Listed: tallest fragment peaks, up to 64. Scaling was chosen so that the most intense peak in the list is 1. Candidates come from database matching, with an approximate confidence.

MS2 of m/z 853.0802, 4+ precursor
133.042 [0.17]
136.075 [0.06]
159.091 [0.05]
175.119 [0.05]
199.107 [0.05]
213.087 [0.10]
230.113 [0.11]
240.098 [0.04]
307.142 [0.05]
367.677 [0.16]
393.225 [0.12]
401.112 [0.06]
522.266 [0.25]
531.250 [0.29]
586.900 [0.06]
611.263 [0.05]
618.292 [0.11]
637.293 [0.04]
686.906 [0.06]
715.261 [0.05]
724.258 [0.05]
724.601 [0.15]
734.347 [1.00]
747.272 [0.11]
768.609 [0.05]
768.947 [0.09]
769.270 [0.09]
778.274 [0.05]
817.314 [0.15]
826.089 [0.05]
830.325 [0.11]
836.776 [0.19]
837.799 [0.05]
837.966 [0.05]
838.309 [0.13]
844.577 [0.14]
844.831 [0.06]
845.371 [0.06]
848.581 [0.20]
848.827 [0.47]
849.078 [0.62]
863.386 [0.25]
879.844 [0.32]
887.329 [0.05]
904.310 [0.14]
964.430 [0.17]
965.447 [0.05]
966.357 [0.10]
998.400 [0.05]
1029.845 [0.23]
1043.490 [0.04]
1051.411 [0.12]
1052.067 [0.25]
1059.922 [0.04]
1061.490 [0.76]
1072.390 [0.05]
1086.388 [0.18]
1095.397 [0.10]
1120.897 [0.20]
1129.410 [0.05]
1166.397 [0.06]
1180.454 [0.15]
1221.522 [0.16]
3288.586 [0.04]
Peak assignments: 175.119 = y1 +R | 393.225 = y3 +AF | 522.266 = y4 +E | 637.293 = y5 +D | 734.347 = y6 +P | 367.677 = y6++ | 863.386 = y7 +E | 964.430 = y8 +T | 1061.490 = y9 +P | 531.250 = y9++ | 1221.522 = y10 +C[+57.0215] | 611.263 = y10++ | 879.844 = y14++ | 1180.454 = y20++ | 1051.411 = y26+++ | 845.371 = y7-H2O | 1043.490 = y9-H2O | 240.098 = b2-H2O | 401.112 = b3-NH3 | 904.310 = b7-H2O | 817.314 = b14-H2O++ | 1029.845 = b17-NH3++ | 1086.388 = b18-NH3++ | 1166.397 = b19-NH3++ | 230.113 = a2 | 848.581 = precursor-H2O++++ | 848.827 = precursor-NH3++++ | 199.107 = int(PT) | 213.087 = int(DP) | 133.042 = immonium C(cam) | 159.091 = immonium W | 849.078 = precursor-NH3++++ iso1
Proposed peptide: QEC[+57.0215]C[+57.0215]C[+57.0215]ALKGEGWGDPC[+57.0215]ELC[+57.0215]PTEPDEAFR plus a calcium ion in place of two protons (+37.947 Da), site not determined
Match confidence: 0.40

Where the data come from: The sample material stems from Homo sapiens. Conditions of this sample: strain: HEK293T; material: recombinant protein purified from conditioned medium; genotype: POGLUT2 and POGLUT3 double knockout; protein: FBN1 C-terminal fragment. The digestion used trypsin. MS/MS on Q Exactive, fragmentation by HCD.